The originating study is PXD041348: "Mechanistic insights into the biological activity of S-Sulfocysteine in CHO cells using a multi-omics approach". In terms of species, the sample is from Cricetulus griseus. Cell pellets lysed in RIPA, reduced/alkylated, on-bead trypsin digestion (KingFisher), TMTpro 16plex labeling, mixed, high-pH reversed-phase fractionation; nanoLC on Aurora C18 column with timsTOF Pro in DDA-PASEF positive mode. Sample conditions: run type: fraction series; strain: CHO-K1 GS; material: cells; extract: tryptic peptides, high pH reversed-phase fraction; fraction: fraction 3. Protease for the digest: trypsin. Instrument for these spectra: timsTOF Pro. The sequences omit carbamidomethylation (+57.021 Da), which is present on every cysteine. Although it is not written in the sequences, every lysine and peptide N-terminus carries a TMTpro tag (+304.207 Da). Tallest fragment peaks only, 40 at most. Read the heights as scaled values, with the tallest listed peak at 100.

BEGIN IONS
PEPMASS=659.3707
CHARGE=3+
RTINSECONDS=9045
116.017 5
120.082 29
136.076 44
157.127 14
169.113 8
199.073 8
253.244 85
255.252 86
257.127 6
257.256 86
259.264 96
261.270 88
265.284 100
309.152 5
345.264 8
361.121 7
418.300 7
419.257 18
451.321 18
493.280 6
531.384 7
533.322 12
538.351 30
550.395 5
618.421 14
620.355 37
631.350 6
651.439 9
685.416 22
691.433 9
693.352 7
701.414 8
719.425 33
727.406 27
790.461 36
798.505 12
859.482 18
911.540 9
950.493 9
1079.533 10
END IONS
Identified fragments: 451.321 [y1 +K], 538.351 [y2 +S], 685.416 [y3 +F], 798.505 [y4 +L], 418.300 [b1 +L], 533.322 [b2 +D], 620.355 [b3 +S], 719.425 [b4 +V], 790.461 [b5 +A], 950.493 [b6 +C], 1079.533 [b7 +E], 701.414 [b4-H2O], 691.433 [a4], 120.082 [immonium F]
Interpretation: LDSVACEVLFSK
Confidence: confident, 99%
Modified residues: only the fixed ones
Elemental formula: C76[13C]14H148N16[15N]4O26S
Intensity explained: 26%
Bonds covered: 11 of 11
Organism: Cricetulus griseus
Measured neutral mass: 1975.090 Da
Order taken from the database: none